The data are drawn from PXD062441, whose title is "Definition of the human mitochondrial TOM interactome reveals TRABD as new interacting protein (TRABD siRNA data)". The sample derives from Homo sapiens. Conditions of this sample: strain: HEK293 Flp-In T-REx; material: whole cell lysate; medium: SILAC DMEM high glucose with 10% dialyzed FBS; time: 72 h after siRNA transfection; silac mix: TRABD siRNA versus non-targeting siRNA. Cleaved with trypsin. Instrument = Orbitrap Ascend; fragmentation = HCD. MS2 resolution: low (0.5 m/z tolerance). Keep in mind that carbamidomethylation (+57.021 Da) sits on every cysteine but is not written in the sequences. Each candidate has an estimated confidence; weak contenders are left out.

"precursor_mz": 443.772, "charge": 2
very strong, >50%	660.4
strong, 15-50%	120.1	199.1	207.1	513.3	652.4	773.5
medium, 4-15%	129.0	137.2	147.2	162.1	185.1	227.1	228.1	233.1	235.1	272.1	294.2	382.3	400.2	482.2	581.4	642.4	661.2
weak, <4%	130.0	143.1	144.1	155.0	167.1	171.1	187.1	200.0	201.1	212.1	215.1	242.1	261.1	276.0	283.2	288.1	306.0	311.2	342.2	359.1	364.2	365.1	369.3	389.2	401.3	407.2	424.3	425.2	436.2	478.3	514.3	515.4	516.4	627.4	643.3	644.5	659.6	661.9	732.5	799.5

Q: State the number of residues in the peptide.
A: Residues: 7.

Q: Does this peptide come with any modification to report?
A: Yes, the peptide bears a heavy SILAC label on R7.

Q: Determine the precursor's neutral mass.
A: (m/z − 1.00728) × 2 = 885.529 Da.

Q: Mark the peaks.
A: 185.1 (y1); 272.1 (y2); 400.2 (y3); 513.3 (y4); 660.4 (y5); 773.5 (y6); 227.1 (b2); 167.1 (y1-H2O); 382.3 (y3-H2O); 642.4 (y5-H2O); 199.1 (a2); 120.1 (imm F); 401.3 (y3 13C); 514.3 (y4 13C)

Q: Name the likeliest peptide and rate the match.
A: LLFLQSR(+10)
Probability correct: 0.99
Close rivals: none close

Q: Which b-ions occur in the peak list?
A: b2.

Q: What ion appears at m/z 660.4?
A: m/z 660.4 is due to y5, that is, the last 5 residues (FLQSR), charge 1+.

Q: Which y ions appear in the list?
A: y1, y2, y3, y4, y5 and y6.

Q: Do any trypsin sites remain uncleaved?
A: Zero missed sites.